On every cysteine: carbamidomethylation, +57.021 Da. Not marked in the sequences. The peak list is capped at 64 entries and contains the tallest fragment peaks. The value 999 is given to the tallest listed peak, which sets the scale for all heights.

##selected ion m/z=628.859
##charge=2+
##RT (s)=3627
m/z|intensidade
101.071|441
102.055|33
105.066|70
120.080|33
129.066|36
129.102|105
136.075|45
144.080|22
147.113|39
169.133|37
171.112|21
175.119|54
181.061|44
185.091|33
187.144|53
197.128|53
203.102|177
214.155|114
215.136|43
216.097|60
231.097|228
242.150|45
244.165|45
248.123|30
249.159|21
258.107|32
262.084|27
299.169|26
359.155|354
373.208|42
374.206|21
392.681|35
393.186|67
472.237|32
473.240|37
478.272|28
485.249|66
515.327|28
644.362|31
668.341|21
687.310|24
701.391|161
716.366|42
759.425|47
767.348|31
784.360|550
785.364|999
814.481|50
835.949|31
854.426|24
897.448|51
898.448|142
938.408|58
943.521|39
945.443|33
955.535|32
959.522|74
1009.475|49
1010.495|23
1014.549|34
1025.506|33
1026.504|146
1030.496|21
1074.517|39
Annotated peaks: y1 = 147.113, y7 = 759.425, y9 = 955.535, y9^2+ = 478.272, b2 = 215.136, y1-H2O = 129.102, b2-H2O = 197.128, a2 = 187.144, Imm-E = 102.055
Plausible peptides:
#1 TLSPVTTPELAK - high, 90%
Calculated mass: 1255.7024 Da
Backbone bonds with an ion: 4 of 11
Probably mixed in: TEQIPSDFYR, 2+, precursor 628.30. Ions: y1 = 175.119, b2 = 231.097, b3 = 359.155, b4 = 472.237, y3 = 485.249, y6 = 784.360

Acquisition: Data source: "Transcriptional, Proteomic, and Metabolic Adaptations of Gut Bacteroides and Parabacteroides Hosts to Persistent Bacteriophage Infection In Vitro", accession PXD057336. Enzyme: trypsin. For these measurements the instrument was Orbitrap Exploris 480 and fragmentation was done by HCD.